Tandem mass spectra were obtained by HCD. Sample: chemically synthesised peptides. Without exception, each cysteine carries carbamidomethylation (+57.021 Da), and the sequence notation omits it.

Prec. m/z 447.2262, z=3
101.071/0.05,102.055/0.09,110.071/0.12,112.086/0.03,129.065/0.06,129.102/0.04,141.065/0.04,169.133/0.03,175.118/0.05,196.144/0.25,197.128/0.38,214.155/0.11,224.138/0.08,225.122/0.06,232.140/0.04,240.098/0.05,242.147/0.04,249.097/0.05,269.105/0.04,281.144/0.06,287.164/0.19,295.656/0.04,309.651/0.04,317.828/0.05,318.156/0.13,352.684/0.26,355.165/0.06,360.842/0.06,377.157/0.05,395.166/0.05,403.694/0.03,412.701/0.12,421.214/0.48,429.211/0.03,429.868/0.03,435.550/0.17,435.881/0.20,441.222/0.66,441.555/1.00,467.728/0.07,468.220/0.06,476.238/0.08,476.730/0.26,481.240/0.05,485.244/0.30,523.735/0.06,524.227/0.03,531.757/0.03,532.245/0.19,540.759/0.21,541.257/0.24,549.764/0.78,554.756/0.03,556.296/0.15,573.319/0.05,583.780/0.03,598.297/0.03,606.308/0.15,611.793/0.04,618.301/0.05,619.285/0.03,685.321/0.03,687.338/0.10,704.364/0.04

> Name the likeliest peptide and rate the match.
- QLEQHMGQRGR (99%)

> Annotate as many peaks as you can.
441.555 p-NH3 3+
549.764 y9 2+
441.222 p-H2O 3+
421.214 y7 2+
485.244 y8 2+
352.684 y6 2+
476.730 y8-NH3 2+
541.257 y9-NH3 2+
540.759 y9-H2O 2+
287.164 y5 2+
606.308 y10 2+
556.296 y5-NH3
412.701 y7-NH3 2+
110.071 imm H
214.155 a2
687.338 y6-NH3
102.055 imm E
224.138 b2-H2O
225.122 b2-NH3
573.319 y5
175.118 y1
481.240 b4-H2O
101.071 a1
377.157 EQH-H2O internal
395.166 EQH internal
618.301 b5-H2O
232.140 y2
269.105 HM internal
704.364 y6
242.147 b2
309.651 b5-H2O 2+
112.086 imm R-NH3
619.285 b5-NH3

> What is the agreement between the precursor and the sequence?
A theoretical m/z of 447.2264 puts the error at -0.5 ppm.

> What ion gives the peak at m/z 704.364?
m/z 704.364 is identified as y6, representing the last 6 residues (MGQRGR), charge 1+.

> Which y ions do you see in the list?
y1, y2, y5, y6, y7, y8, y9 and y10.

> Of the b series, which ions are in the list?
b2.